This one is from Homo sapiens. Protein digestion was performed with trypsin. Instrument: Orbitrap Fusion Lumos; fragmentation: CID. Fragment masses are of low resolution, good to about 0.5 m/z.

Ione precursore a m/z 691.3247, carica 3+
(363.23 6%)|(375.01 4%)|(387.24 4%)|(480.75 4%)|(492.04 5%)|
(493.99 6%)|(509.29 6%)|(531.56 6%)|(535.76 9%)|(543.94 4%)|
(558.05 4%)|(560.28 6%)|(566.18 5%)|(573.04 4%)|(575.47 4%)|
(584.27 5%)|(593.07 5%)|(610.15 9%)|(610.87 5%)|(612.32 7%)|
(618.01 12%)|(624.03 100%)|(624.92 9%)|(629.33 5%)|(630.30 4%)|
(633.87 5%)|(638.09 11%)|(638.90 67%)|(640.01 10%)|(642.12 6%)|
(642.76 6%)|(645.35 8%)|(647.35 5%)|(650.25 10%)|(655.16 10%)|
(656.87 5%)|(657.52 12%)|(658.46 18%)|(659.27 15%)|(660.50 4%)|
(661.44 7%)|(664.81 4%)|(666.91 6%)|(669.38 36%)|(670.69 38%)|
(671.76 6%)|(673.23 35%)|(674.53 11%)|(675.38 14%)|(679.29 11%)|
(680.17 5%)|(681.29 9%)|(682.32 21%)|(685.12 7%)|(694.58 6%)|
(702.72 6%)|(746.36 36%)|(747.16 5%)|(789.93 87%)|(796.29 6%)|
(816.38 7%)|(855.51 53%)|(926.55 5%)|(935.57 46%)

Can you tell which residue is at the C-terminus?
Arginine, R.

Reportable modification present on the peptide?
Yes. Modification list: carbamidomethylation on C3 and a TMT 6/10/11-plex tag on K15.

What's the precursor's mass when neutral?
Using (m/z − 1.00728) × 3, the mass is 2070.952 Da.

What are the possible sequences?
TTC(+57.02)MSSQGSDDEQIK(+229.16)R
Reliability: 99%
Other contenders: n/a

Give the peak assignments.
| m/z | ion |
|---|---|
| 624.03 | y14(3+) |
| 789.93 | y12(2+) |
| 638.90 | y9(2+) |
| 855.51 | y13(2+) |
| 935.57 | y14(2+) |
| 746.36 | y11(2+) |
| 650.25 | b12(2+) or b6-H2O |
| 610.15 | y8(2+) |
| 645.35 | y3 |
| 363.23 | b3 |
| 796.29 | b7 |

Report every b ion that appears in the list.
b3 and b7.